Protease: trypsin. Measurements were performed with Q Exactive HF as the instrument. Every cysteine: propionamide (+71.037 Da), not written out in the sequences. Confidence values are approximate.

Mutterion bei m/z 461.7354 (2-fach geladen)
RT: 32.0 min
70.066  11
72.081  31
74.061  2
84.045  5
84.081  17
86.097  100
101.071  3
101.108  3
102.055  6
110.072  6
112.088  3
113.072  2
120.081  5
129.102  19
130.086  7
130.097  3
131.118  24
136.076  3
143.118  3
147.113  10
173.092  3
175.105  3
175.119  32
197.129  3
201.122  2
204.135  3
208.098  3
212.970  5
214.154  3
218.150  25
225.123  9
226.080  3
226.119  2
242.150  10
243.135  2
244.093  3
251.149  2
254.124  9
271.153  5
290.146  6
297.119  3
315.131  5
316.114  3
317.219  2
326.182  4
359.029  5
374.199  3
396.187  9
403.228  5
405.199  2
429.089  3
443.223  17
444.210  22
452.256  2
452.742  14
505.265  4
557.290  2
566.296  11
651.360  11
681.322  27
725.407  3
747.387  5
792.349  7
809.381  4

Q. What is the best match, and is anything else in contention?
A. LQDYIDR
Confidence in the match: confident

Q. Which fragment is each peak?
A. {"Imm-Q-NH3": 84.05, "Imm-L/I": 86.10, "Imm-Q": 101.07, "Imm-R-NH3": 112.09, "Imm-Y": 136.08, "y1": 175.12, "a2": 214.15, "b2-NH3": 225.12, "b2": 242.15, "y2": 290.15, "y6-H2O++": 396.19, "y3": 403.23, "y6++": 405.20, "y4": 566.30, "y5": 681.32, "y6-NH3": 792.35, "y6": 809.38}

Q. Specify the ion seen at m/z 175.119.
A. The peak at m/z 175.119 is assigned to y1, which represents the last residue (R), charge 1+.